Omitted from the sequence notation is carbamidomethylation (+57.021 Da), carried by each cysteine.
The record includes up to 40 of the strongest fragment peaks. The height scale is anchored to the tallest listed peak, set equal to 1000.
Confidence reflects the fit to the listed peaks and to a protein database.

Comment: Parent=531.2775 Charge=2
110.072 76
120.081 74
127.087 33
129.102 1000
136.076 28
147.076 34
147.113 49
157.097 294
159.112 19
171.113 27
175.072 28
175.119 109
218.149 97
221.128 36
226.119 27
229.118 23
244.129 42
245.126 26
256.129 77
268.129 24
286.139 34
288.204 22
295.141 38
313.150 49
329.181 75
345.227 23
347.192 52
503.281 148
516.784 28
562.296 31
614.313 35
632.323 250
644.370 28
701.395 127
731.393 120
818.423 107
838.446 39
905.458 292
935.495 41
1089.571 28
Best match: GVSSVEGVEAK
Estimated confidence: secure
Other possibilities: none
Theoretical neutral mass: 1060.5401 Da; Share of listed intensity explained: 75%; Backbone bonds with an ion: 8 of 10; Protein: NAD(P)H dehydrogenase (quinone) (LOC100829171, I1HSC0); Location: 26-36
Peak annotations:
m/z 129.10: a2
m/z 157.10: b2
m/z 905.46: y9
m/z 632.32: y6
m/z 503.28: y5
m/z 731.39: y7
m/z 818.42: y8
m/z 218.15: y2
m/z 329.18: y3-18
m/z 347.19: y3
m/z 147.11: y1
m/z 313.15: b4-18
m/z 244.13: b3
m/z 614.31: y6-18
m/z 286.14: internal VEG
m/z 147.08: internal SS-28
m/z 175.07: internal SS
m/z 226.12: b3-18
m/z 268.13: internal VEG-18
m/z 229.12: internal VE

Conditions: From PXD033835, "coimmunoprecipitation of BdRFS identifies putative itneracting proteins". Organism of origin: Brachypodium distachyon. Sample details: material: leaf; health: healthy; extract: co-immunoprecipitation eluate, in-gel trypsin digest. Digestion was done with trypsin. The spectra were recorded on Q Exactive HF. Where isotope peaks gave a fragment's charge, it was converted to its singly charged m/z.